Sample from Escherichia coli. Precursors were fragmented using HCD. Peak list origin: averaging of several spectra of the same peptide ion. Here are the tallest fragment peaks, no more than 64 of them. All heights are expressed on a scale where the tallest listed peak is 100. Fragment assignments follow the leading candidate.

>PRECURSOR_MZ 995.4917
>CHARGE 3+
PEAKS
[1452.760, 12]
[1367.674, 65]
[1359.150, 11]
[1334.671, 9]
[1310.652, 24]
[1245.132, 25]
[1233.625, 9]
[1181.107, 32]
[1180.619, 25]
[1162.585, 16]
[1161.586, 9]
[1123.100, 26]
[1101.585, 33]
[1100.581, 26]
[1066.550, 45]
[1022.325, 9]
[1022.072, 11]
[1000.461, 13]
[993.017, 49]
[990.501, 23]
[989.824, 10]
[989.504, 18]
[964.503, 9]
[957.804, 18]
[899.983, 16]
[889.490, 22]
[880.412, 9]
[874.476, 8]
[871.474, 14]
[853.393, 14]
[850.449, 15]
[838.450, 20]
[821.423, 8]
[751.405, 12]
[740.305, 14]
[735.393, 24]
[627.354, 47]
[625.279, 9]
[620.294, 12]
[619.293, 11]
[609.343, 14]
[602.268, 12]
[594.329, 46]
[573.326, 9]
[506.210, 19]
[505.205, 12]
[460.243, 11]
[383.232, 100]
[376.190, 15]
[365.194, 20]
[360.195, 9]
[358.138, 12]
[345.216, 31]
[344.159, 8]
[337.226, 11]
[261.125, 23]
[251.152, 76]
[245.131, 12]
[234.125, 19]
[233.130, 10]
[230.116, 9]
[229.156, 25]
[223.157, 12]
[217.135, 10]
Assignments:
ion	m/z
a(2)	223.157
b(2)	251.152
b(3)	365.194
int. DLF	376.190
y(5)	573.326
b(5)	625.279
y(13)^2	735.393
b(6)	740.305
y(15)^2	850.449
b(7)	853.393
y(16)^2	899.983
y(25)^3	957.804
y(17)^2	964.503
prec-H2O^3	989.504
prec-NH3^3	989.824
y(18)^2	993.017
b(8)	1000.461
y(19)^2	1066.550
y(20)^2	1123.100
y(21)^2	1180.619
y(21)^2 isotope	1181.107
y(22)^2	1245.132
y(23)^2	1310.652
y(24)-NH3^2	1359.150
y(24)^2	1367.674
y(13)-NH3	1452.760
Likeliest peptide: LHNMEDLFGEVMVPTEEVVEIRGGQR
How sure: almost certain
Also possible: -
Modified residues: none; Formula: C128H206N36O42S2; Protein: Transcription termination/antitermination protein NusG (nusG, P0AFG0); Organism: Escherichia coli; Residues whose order the peaks leave open: M12-V13, P14-I21, R22-R26